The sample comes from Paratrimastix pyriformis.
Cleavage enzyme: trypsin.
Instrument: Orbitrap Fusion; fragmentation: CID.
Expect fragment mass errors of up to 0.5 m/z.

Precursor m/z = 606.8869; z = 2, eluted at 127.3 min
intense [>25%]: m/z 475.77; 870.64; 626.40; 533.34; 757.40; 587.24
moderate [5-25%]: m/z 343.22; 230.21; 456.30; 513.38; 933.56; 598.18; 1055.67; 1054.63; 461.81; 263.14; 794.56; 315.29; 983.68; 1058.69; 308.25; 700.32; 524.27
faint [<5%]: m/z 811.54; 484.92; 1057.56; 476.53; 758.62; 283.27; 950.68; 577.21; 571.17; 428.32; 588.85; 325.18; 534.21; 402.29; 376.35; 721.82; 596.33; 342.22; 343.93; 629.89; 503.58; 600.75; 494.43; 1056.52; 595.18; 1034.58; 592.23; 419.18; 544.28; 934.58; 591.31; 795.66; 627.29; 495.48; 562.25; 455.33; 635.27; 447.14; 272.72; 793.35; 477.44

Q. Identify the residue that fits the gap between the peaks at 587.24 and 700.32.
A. With a residue mass of 113.08, leucine or isoleucine (L/I) matches the gap of 113.08.

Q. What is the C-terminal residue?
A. Residue: phenylalanine (F).

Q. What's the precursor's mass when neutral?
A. Mass (neutral) 1211.759 Da, computed as (m/z − 1.00728) × 2.

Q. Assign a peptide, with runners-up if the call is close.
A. (tmt)-LLGLPARPF [very strong]

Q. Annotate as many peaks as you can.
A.
ion	m/z
y2 +PF	263.14
y3 +R	419.18
y5 +PA	587.24
y6 +L	700.32
y7 +G	757.40
y8 +L	870.64
b1 +(tmt)-L	343.22
b2 +L	456.30
b3 +G	513.38
b4 +L	626.40
b6 +PA	794.56
b7 +R	950.68
b7^2+	475.77
b8^2+ +P	524.27
y3-NH3	402.29
b7-NH3	933.56
a1	315.29
a2	428.32
precursor-H2O^2+	598.18
b4 iso1	627.29
b6 iso1	795.66
b7-NH3 iso1	934.58

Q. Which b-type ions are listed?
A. b1, b2, b3, b4, b6, b7 and b8.